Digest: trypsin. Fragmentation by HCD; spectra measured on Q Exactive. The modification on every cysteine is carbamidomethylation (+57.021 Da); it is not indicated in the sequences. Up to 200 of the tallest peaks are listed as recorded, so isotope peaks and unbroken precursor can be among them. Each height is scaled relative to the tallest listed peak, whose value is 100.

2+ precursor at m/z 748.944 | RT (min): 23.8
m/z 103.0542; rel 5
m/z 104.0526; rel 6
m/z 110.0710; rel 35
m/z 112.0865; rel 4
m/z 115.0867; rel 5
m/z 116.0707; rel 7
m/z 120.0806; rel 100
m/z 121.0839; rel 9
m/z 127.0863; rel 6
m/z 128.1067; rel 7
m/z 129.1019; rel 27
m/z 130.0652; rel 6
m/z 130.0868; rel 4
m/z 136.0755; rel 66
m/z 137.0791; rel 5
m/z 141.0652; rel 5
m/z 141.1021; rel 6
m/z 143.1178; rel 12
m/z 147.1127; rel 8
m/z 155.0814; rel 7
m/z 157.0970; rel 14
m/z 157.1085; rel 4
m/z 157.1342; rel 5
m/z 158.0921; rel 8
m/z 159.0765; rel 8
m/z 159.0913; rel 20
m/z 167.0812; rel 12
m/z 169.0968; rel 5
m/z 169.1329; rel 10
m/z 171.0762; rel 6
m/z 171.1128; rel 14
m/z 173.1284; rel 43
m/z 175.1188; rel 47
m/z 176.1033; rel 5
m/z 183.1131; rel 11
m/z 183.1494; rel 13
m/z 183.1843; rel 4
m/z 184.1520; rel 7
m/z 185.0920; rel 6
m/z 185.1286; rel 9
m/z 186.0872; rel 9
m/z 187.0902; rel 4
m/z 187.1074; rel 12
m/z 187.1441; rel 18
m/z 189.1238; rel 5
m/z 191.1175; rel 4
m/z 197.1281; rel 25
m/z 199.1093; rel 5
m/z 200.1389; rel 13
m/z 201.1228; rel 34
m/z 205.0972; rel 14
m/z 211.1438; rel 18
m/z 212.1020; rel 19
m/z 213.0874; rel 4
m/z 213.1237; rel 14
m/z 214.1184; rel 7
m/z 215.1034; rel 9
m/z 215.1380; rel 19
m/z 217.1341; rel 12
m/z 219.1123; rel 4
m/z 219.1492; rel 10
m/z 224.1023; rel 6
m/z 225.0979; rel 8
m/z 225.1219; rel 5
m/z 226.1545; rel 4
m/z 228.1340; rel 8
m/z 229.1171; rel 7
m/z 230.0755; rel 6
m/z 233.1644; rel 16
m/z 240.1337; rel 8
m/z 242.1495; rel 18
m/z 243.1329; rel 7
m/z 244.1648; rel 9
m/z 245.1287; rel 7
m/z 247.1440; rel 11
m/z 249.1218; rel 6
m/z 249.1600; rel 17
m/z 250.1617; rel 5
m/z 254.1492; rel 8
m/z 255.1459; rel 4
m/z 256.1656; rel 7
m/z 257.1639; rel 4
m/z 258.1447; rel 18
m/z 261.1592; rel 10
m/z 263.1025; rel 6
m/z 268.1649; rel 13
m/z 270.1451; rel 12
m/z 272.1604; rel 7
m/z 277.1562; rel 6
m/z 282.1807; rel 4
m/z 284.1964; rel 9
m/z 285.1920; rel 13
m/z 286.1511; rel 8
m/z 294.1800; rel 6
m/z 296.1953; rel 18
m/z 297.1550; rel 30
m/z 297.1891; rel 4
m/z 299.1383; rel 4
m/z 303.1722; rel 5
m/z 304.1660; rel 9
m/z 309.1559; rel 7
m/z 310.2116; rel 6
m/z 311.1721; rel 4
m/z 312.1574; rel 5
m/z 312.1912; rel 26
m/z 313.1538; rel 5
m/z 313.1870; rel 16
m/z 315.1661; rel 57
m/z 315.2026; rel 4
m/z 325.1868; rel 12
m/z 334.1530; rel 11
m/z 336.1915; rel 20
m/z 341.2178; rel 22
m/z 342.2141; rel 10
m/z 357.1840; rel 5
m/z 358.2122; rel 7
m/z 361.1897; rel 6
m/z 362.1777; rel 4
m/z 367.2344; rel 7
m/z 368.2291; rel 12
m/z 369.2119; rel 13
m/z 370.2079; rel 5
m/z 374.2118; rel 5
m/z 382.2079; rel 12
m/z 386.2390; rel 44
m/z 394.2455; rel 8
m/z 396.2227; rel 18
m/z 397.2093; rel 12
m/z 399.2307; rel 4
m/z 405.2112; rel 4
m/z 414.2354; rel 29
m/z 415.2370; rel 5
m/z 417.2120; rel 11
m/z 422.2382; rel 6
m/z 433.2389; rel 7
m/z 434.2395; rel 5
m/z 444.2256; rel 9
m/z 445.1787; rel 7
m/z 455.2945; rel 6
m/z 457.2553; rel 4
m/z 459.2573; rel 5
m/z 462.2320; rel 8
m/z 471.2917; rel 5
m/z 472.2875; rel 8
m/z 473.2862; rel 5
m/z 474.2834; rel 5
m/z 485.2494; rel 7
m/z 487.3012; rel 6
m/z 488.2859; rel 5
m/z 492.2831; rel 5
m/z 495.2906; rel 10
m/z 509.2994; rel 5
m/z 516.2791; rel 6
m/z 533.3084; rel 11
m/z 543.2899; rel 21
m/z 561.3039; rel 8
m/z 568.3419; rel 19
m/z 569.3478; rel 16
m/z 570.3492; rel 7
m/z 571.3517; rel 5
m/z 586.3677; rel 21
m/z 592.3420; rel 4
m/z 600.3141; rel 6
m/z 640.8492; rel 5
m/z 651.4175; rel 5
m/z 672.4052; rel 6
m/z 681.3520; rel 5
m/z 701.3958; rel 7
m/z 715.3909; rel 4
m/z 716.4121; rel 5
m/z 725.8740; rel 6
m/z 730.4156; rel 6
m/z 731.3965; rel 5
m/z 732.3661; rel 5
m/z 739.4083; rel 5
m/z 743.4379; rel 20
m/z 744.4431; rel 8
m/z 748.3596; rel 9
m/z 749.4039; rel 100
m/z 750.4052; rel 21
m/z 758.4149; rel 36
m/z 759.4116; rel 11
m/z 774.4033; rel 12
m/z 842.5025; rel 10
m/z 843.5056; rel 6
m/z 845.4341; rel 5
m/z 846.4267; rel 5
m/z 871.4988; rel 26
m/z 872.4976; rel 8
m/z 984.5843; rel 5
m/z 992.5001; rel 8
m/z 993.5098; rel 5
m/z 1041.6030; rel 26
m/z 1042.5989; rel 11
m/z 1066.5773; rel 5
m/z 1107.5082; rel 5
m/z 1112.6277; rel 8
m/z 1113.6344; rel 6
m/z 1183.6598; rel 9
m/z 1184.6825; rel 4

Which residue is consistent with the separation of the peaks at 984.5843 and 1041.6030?
With a residue mass of 57.0215, glycine (G) matches the gap of 57.0187.

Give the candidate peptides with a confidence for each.
LTVAAGLLGDIVQAR, 99%

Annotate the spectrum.
175.1188	y1
374.2118	y3
586.3677	y5
701.3958	y6
758.4149	y7
871.4988	y8
984.5843	y9
1041.6030	y10
592.3420	y12++
215.1380	b2
157.1085	y1-H2O
158.0921	y1-NH3
357.1840	y3-NH3
197.1281	b2-H2O
296.1953	b3-H2O
367.2344	b4-H2O
495.2906	b6-H2O
187.1441	a2
112.0865	Imm-R-NH3
759.4116	y7 isotope
872.4976	y8 isotope
1042.5989	y10 isotope

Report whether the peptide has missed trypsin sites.
The peptide contains none.

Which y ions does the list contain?
y1, y3, y5, y6, y7, y8, y9, y10 and y12.

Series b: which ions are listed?
b2.

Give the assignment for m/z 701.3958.
m/z 701.3958 is identified as y6, representing the last 6 residues (DIVQAR), charge 1+.